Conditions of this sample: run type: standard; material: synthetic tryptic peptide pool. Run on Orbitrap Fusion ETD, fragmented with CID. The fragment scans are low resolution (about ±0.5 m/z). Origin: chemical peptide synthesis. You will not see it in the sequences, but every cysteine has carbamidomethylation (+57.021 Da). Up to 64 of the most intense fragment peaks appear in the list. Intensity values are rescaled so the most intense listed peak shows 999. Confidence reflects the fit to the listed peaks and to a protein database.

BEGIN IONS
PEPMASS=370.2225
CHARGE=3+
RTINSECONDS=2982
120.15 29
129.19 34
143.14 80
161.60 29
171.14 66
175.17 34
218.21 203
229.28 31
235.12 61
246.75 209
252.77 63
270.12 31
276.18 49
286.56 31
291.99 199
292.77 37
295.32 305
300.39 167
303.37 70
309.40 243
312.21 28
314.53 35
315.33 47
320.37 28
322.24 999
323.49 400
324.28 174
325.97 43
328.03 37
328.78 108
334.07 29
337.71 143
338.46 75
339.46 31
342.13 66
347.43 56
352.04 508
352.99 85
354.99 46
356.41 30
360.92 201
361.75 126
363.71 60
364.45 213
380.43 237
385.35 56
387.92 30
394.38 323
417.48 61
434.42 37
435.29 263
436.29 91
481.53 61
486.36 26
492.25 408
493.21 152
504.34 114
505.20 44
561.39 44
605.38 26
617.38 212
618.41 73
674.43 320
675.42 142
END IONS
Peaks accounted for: 175.17 y1 | 322.24 y2 | 435.29 y3 | 218.21 y3 2+ | 492.25 y4 | 246.75 y4 2+ | 605.38 y5 | 303.37 y5 2+ | 360.92 y6 2+ | 276.18 b2 | 504.34 b4 | 252.77 b4 2+ | 617.38 b5 | 309.40 b5 2+ | 674.43 b6 | 337.71 b6 2+ | 394.38 b7 2+ | 300.39 b5-H2O 2+ | 328.78 b6-H2O 2+ | 364.45 parent-H2O 3+ | 436.29 y3 M+1 | 493.21 y4 M+1 | 505.20 b4 M+1 | 618.41 b5 M+1 | 675.42 b6 M+1
Proposed peptide: FKIDLGIFR
ID confidence: 99%
Could also be: none
Modifications: none | Elemental formula: C54H85N13O12 | Calculated monoisotopic mass: 1107.6441 Da | Precursor mass error: +1.4 ppm | Intensity explained: 59% | Bond coverage: 7 of 8 | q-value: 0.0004 | Precursor neutral mass: 1107.646 Da | Residues the ladder does not order: F1-K2